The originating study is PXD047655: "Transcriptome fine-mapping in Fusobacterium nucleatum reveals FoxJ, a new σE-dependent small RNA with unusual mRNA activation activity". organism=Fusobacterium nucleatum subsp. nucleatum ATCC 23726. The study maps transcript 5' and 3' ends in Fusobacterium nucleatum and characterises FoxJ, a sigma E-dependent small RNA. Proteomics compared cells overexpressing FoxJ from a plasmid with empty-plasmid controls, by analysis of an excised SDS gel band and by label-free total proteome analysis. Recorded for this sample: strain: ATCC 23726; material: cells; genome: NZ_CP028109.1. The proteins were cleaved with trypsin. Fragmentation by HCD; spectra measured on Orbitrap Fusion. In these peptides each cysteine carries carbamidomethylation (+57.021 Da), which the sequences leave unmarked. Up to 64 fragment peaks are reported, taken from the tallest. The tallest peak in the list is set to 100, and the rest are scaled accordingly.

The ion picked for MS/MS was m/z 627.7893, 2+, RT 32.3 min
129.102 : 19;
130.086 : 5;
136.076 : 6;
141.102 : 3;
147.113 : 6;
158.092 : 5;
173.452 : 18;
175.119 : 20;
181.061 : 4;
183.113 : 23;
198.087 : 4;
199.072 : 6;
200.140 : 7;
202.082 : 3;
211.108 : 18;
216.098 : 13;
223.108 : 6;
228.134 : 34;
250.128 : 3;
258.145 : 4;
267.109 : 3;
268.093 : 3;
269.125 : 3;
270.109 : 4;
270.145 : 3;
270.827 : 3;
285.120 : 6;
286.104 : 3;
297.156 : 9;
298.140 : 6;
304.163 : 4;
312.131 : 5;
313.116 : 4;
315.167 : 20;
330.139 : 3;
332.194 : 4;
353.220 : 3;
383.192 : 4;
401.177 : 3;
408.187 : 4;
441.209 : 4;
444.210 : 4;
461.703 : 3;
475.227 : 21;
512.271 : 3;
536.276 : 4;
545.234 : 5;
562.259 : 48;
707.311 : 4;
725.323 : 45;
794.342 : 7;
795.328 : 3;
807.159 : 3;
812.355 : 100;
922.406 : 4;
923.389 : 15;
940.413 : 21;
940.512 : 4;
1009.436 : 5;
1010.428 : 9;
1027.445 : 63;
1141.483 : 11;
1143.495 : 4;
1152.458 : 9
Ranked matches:
1. LNSQSYSGNER, 99%
PTMs: none | Chemical formula: C50H79N17O21 | Calculated monoisotopic mass: 1253.5636 Da | Precursor error: +0.3 ppm | Share of listed intensity explained: 75% | Bonds covered: 9 of 10 | Measured neutral mass: 1253.564 Da | Residues whose order the peaks leave open: G8-N9
Interpreted peaks: [(136.076, "imm Y"), (158.092, "y1-17"), (175.119, "y1"), (198.087, "internal SQ-18"), (200.140, "a2"), (202.082, "internal NS"), (211.108, "b2-17"), (216.098, "internal SQ"), (228.134, "b2"), (297.156, "b3-18"), (298.140, "b3-17"), (304.163, "y2"), (312.131, "internal NSQ-18"), (315.167, "b3"), (330.139, "internal NSQ"), (401.177, "y3-17"), (461.703, "y8-18^2+"), (475.227, "y4"), (545.234, "y5-17"), (562.259, "y5"), (707.311, "y6-18"), (725.323, "y6"), (794.342, "y7-18"), (795.328, "y7-17"), (812.355, "y7"), (922.406, "y8-18"), (923.389, "y8-17"), (940.413, "y8"), (1009.436, "y9-18"), (1010.428, "y9-17"), (1027.445, "y9"), (1141.483, "y10")]